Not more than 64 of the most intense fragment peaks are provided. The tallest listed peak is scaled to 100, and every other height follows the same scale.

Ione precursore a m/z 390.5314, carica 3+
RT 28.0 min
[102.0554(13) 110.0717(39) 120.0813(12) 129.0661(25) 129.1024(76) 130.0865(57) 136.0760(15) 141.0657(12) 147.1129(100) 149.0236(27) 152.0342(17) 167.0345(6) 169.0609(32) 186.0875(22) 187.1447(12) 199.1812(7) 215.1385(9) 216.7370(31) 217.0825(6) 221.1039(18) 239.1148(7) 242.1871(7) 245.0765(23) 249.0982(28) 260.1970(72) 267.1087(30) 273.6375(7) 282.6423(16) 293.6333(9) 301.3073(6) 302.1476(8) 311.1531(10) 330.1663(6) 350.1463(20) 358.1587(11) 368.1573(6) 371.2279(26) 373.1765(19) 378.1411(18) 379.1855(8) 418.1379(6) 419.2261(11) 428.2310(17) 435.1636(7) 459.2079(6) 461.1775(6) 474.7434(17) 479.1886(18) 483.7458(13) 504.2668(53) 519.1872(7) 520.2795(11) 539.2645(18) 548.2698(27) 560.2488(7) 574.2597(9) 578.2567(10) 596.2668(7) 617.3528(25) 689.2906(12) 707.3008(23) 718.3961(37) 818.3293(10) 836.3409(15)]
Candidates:
- GQEHTIDELK [confident]
Elemental formula: C49H80N14O19 | Calculated mass: 1168.5724 Da | Precursor error: -0.0 ppm | Share of listed intensity explained: 66% | Bond coverage: 7 of 9 | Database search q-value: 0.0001 | Protein: Microtubule-associated protein 2 (Map2, P20357) | Taxon: Mus musculus | Residues the ladder does not order: G1-Q2, D7-E8
Matched peaks: y1 147.1129 | y1-H2O 129.1024 | y2 260.1970 | y1-NH3 130.0865 | y4 504.2668 | imm. H 110.0717 | y6 718.3961 | b2-NH3 169.0609 | int EH 267.1087 | int EH-H2O 249.0982 | y9-NH3++ 548.2698 | y3-H2O 371.2279 | y5 617.3528 | int DE 245.0765 | b2 186.0875 | int EHT-H2O 350.1463 | int HT-H2O 221.1039 | y7++ 428.2310 | imm. E 102.0554 | y8-H2O++ 483.7458 | int TI-CO 187.1447 | int IDE 358.1587 | y7-H2O++ 419.2261 | int TI 215.1385 | y2-H2O 242.1871 | int HT 239.1148 | b4-NH3 435.1636 | int TID 330.1663 | int DE-CO 217.0825 | int TIDE 459.2079 | int EHT 368.1573

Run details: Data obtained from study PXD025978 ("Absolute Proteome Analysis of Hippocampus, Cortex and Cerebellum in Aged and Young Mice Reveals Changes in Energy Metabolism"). Derived from Mus musculus. Sample details: strain: C57BL/10J; extract: SDS lysate, MED FASP LysC and trypsin digest. Cleavage enzyme: trypsin. The instrument in this experiment was Q Exactive HF; ions were fragmented by HCD.